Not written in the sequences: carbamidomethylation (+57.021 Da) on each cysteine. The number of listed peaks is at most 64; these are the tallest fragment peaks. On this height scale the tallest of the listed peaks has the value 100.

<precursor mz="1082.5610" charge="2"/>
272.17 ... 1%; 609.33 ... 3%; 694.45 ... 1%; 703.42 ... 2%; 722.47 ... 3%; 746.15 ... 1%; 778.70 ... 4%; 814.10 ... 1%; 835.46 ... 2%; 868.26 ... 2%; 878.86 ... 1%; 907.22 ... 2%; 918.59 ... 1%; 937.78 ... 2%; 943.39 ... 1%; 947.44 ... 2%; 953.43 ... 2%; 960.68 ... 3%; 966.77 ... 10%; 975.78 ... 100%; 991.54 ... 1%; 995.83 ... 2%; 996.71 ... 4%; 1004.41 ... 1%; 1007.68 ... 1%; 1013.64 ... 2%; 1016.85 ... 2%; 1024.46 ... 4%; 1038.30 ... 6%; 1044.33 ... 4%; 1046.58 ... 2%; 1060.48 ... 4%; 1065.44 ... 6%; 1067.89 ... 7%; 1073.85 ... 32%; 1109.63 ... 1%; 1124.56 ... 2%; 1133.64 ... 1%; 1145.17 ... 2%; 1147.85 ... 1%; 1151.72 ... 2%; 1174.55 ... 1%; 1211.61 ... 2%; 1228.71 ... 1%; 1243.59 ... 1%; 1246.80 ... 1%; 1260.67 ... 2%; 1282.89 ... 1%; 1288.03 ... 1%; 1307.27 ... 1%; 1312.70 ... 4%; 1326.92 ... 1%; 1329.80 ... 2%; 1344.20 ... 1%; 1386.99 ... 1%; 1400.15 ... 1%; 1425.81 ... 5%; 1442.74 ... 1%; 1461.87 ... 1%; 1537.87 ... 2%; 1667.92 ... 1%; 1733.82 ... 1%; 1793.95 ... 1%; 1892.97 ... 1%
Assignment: VDHGAEIITQSPGRSSVASPR, probability 0.99
Mods: none | Calculated mass: 2163.1032 Da | Precursor mass error: +1.9 ppm | Intensity explained: 66% | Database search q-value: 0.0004 | Stretches of unproven order: V1-D2, H3-E6, I8-S11, P12-R14, S15-S19, P20-R21
Identified fragments:
272.17 ... 1% [unassigned]; 609.33 ... 3% [b6]; 694.45 ... 1% [unassigned]; 703.42 ... 2% [y7]; 722.47 ... 3% [b7]; 746.15 ... 1% [unassigned]; 778.70 ... 4% [y15²⁺]; 814.10 ... 1% [unassigned]; 835.46 ... 2% [unassigned]; 868.26 ... 2% [unassigned]; 878.86 ... 1% [unassigned]; 907.22 ... 2% [unassigned]; 918.59 ... 1% [unassigned]; 937.78 ... 2% [unassigned]; 943.39 ... 1% [unassigned]; 947.44 ... 2% [unassigned]; 953.43 ... 2% [unassigned]; 960.68 ... 3% [unassigned]; 966.77 ... 10% [y19-H2O²⁺]; 975.78 ... 100% [y19²⁺]; 991.54 ... 1% [unassigned]; 995.83 ... 2% [unassigned]; 996.71 ... 4% [y10-NH3]; 1004.41 ... 1% [unassigned]; 1007.68 ... 1% [unassigned]; 1013.64 ... 2% [y10]; 1016.85 ... 2% [unassigned]; 1024.46 ... 4% [unassigned]; 1038.30 ... 6% [unassigned]; 1044.33 ... 4% [unassigned]; 1046.58 ... 2% [unassigned]; 1060.48 ... 4% [unassigned]; 1065.44 ... 6% [unassigned]; 1067.89 ... 7% [unassigned]; 1073.85 ... 32% [precursor-H2O²⁺]; 1109.63 ... 1% [unassigned]; 1124.56 ... 2% [unassigned]; 1133.64 ... 1% [unassigned]; 1145.17 ... 2% [unassigned]; 1147.85 ... 1% [unassigned]; 1151.72 ... 2% [b11]; 1174.55 ... 1% [unassigned]; 1211.61 ... 2% [y12-NH3]; 1228.71 ... 1% [unassigned]; 1243.59 ... 1% [unassigned]; 1246.80 ... 1% [unassigned]; 1260.67 ... 2% [unassigned]; 1282.89 ... 1% [unassigned]; 1288.03 ... 1% [unassigned]; 1307.27 ... 1% [unassigned]; 1312.70 ... 4% [y13-NH3]; 1326.92 ... 1% [unassigned]; 1329.80 ... 2% [unassigned]; 1344.20 ... 1% [unassigned]; 1386.99 ... 1% [unassigned]; 1400.15 ... 1% [unassigned]; 1425.81 ... 5% [y14-NH3]; 1442.74 ... 1% [unassigned]; 1461.87 ... 1% [unassigned]; 1537.87 ... 2% [y15-H2O]; 1667.92 ... 1% [unassigned]; 1733.82 ... 1% [unassigned]; 1793.95 ... 1% [unassigned]; 1892.97 ... 1% [b19]

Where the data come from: The sample was sourced from Pogona vitticeps. enzyme=trypsin. Spectrometer: Orbitrap Fusion Lumos. Fragment tolerance: 0.5 m/z.